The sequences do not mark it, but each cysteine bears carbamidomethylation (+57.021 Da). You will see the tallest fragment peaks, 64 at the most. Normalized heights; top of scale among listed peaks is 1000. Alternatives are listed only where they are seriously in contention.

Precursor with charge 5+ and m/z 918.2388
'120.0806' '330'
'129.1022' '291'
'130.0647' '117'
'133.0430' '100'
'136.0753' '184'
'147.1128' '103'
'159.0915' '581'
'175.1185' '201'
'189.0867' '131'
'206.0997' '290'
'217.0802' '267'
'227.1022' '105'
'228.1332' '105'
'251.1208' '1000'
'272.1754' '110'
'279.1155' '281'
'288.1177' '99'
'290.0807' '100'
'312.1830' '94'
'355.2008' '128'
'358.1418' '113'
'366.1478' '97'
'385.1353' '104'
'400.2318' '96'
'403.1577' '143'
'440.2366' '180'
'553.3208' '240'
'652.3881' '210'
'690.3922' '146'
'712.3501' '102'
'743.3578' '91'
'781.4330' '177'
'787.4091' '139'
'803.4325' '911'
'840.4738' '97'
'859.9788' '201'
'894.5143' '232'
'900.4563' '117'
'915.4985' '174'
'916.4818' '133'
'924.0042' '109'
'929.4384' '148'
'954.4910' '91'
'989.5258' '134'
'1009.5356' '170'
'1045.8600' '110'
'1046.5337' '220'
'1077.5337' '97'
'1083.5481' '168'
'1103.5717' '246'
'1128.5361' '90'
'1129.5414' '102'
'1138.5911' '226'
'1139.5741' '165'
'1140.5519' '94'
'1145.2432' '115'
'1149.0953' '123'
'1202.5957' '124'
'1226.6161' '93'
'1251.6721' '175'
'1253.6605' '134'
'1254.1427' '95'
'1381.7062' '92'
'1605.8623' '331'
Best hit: MFSEADACELWIDEKEQWLNNMQIPEKLEDLEVIQHR - 99%
Modifications: only the fixed ones
Chemical formula: C201H308N52O65S3
Precursor error: +0.4 ppm
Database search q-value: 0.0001
Source protein: Spectrin beta chain, non-erythrocytic 1 (Sptbn1, Q62261)
Assigned peaks: immonium F 120.0806, immonium C(cam) 133.0430, immonium W 159.0915, y1 175.1185, SE-CO internal 189.0867, SE internal 217.0802, PE internal 227.1022, LN internal 228.1332, a2 251.1208, b2 279.1155, SEA internal 288.1177, CE internal 290.0807, y2 312.1830, PEK internal 355.2008, b3 366.1478, y3 440.2366, y4 553.3208, y5 652.3881, y11++ 690.3922, PEKLED internal 712.3501, y6 781.4330, y13++ 803.4325, y14++ 859.9788, y7 894.5143, y15-NH3++ 915.4985, y15++ 924.0042, y16++ 989.5258, y8 1009.5356, y17++ 1046.5337, y18++ 1103.5717, y9 1138.5911, y27+++ 1145.2432, y10 1251.6721, y22++ 1381.7062, y13 1605.8623

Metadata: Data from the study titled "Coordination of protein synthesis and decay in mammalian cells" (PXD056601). The sample originates from Mus musculus. Digestion protease: trypsin. The fragmentation method was HCD, and the measurements were made on Orbitrap Exploris 480.